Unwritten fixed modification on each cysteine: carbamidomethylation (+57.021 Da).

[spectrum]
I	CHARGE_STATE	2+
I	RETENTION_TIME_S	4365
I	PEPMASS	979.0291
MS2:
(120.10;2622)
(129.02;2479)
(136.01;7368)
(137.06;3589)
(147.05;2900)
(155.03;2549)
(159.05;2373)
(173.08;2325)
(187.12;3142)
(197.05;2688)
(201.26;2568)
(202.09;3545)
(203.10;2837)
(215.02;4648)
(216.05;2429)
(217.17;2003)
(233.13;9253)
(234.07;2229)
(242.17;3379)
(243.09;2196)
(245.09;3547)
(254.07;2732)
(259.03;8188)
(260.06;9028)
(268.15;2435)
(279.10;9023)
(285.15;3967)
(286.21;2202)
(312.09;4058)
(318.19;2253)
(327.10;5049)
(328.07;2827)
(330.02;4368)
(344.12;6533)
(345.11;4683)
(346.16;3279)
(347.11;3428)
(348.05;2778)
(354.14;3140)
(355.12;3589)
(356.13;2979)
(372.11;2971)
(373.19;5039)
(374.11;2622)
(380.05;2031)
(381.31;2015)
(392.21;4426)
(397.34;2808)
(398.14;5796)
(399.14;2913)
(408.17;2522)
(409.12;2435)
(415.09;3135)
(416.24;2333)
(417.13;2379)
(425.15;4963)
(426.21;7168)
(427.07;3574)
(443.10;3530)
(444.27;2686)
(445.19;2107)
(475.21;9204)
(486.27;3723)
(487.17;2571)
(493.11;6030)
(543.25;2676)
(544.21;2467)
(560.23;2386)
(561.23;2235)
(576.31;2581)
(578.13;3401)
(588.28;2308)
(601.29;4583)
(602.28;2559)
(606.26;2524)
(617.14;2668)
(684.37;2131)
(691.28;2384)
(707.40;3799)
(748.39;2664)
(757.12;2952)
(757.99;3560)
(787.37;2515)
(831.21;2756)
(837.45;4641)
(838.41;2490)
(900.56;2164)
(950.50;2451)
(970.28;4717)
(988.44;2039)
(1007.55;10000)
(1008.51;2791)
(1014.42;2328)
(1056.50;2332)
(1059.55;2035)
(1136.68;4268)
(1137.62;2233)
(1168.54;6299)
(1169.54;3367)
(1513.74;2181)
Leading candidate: YDLTLTNEGLSTYLLLK (prob. 0.99)
Modifications: none; Elemental formula: C90H145N19O29; Calculated monoisotopic mass: 1956.0456 Da; Precursor mass error: -1.0 ppm; Matched intensity: 28%; Cleavages seen: 12 of 16; Taxon: Saccharomyces cerevisiae; Order not shown by the fragments: Y1-D2, G9-L10, S11-Y13
Ions assigned: 1007.55 [y9]; 475.21 [b4-H2O]; 260.06 [y2]; 279.10 [b2]; 493.11 [b4]; 373.19 [y3]; 970.28 [parent-H2O²⁺]; 837.45 [y7]; 392.21 [b3]; 1136.68 [y10]; 707.40 [b6]; 486.27 [y4]; 355.12 [y3-H2O]; 242.17 [y2-H2O]; 147.05 [y1]; 1008.51 [y9+i]; 606.26 [b5]; 838.41 [y7+i]; 129.02 [y1-H2O]; 950.50 [y8 or b8]; 588.28 [b5-H2O]; 1137.62 [y10+i]

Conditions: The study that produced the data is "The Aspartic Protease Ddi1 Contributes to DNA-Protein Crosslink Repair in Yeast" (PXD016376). Taxonomy: Saccharomyces cerevisiae. Experimental condition: material: chromatin fraction. Peptides were produced with trypsin as the protease. Spectra were recorded on Orbitrap Fusion using HCD fragmentation. Expect fragment mass errors of up to 0.5 m/z.